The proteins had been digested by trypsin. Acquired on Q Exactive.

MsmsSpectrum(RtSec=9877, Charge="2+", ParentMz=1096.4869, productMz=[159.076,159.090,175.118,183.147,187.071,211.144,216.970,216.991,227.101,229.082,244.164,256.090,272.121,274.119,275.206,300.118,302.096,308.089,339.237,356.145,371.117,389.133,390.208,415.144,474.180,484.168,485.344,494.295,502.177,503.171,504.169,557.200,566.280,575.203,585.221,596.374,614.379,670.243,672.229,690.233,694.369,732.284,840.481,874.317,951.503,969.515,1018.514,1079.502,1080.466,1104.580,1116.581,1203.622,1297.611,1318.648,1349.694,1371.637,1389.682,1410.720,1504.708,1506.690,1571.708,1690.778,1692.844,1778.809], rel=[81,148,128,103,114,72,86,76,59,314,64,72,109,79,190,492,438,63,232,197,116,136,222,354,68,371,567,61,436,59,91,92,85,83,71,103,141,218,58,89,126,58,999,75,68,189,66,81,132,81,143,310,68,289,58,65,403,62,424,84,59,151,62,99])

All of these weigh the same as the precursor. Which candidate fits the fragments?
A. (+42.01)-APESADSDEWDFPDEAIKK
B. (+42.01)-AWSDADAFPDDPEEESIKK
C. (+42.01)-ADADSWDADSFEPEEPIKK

C. The matched b and y ions number 1 for A, 3 for B and 16 for C.

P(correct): 99%
Fragment ions: 840.481 = y7, 485.344 = y4, 300.118 = b3, 302.096 = internal DAD, 502.177 = b5, 1504.708 = y13, 1389.682 = y12, 484.168 = b5-H2O, 415.144 = b4, 229.082 = b2, 1203.622 = y10, 1318.648 = y11, 339.237 = internal PIK, 670.243 = b6-H2O, 356.145 = internal EPE, 275.206 = y2, 969.515 = y8, 1690.778 = y14, 159.090 = immonium W, 1116.581 = y9, 614.379 = y5, 694.369 = internal PEEPIK, 187.071 = internal DA, 272.121 = a3, 183.147 = internal PI-CO, 596.374 = y5-H2O, 504.169 = internal DSWD, 566.280 = internal PEEPI, 159.076 = internal DA-CO, 274.119 = internal SW, 874.317 = b8, 211.144 = internal PI, 474.180 = a5, 951.503 = y8-H2O, 227.101 = internal EP